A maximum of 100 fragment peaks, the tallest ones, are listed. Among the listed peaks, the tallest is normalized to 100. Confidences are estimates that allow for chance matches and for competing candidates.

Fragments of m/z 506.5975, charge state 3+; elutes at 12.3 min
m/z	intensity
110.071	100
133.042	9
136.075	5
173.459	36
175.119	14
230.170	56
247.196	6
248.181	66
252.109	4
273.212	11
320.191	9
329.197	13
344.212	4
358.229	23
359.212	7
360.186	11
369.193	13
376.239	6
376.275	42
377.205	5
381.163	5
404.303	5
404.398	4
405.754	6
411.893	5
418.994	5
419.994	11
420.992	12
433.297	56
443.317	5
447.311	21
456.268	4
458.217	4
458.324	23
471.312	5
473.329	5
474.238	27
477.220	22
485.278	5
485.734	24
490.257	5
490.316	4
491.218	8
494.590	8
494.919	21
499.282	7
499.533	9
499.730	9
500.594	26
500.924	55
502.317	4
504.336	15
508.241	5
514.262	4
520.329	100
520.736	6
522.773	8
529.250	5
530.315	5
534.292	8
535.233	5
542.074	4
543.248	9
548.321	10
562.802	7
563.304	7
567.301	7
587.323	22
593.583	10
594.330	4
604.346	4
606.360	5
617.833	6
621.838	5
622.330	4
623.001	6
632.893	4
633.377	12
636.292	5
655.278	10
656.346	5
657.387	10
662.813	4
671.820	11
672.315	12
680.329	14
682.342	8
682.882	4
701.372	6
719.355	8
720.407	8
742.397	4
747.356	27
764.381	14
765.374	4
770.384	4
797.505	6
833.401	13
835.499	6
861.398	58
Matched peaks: 376.275: y1 +K[+229.1629]; 433.297: y2 +G; 520.329: y3 +S; 657.387: y4 +H; 329.197: y4²⁺; 522.773: y7²⁺ +LC[+57.0215]N; 359.212: b1 +[+229.1629]-E; 474.238: b2 +D; 587.323: b3 +L; 747.356: b4 +C[+57.0215]; 861.398: b5 +N; 499.730: b6²⁺ +H; 543.248: b7²⁺ +S; 502.317: y3-H2O; 320.191: y4-H2O²⁺; 514.262: y7-NH3²⁺; 491.218: b6-NH3²⁺; 719.355: a4; 833.401: a5; 500.594: parent-H2O³⁺; 500.924: parent-NH3³⁺; 252.109: int. NH; 110.071: immonium H; 133.042: immonium C(cam); 230.170: tag ion
Peptide call: [+229.1629]-EDLC[+57.0215]NHSGK[+229.1629] (confidence 99%)
Modifications: a TMT 6/10/11-plex tag on the N-terminus, carbamidomethylation on C4 and a TMT 6/10/11-plex tag on K9
Elemental formula: C57[13C]8H106N16[15N]2O21S
Theoretical neutral mass: 1516.7710 Da
Precursor error: -0.2 ppm
Explained intensity: 50%
Bonds covered: 8 of 8
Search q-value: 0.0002
Order not fixed by the main ion series: none

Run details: The analysed material came from Homo sapiens. Experimental condition: material: sperm from semen; clinical group: normal. The protein sample was treated with trypsin for digestion. These are HCD spectra acquired on Orbitrap Fusion.